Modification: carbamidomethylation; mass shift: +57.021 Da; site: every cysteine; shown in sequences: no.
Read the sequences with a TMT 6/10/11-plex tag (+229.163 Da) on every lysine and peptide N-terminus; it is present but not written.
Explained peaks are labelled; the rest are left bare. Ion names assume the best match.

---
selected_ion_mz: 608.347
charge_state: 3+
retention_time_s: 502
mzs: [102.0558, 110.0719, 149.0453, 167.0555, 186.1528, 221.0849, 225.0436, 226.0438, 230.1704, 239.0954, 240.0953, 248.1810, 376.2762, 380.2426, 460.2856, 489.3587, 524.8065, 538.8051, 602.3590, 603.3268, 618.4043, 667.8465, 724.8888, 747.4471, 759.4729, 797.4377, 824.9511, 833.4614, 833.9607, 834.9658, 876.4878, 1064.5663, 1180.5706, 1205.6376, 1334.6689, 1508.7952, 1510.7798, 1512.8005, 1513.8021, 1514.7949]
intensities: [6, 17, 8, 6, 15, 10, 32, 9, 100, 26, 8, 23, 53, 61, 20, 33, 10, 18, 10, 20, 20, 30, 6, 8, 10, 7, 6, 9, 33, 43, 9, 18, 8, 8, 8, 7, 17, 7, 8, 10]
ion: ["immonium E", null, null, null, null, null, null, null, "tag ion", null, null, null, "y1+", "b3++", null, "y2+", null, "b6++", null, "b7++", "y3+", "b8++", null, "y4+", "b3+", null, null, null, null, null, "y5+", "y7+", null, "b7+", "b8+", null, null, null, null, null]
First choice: KGDSTEEELK
Certainty: secure
Intensity explained: 53%
Bonds covered: 6 of 9
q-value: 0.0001
Protein: Large ribosomal subunit protein eL13 (rpl13, Q90Z10)
Residues: 136-145
Residues the ladder does not order: K1-D3, S4-T5

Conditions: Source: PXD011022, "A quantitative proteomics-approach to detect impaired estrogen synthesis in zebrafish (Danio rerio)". organism=Danio rerio. Conditions of this sample: material: liver; time: 21 days exposure. Cleavage enzyme: trypsin. The measurements were made on Q Exactive.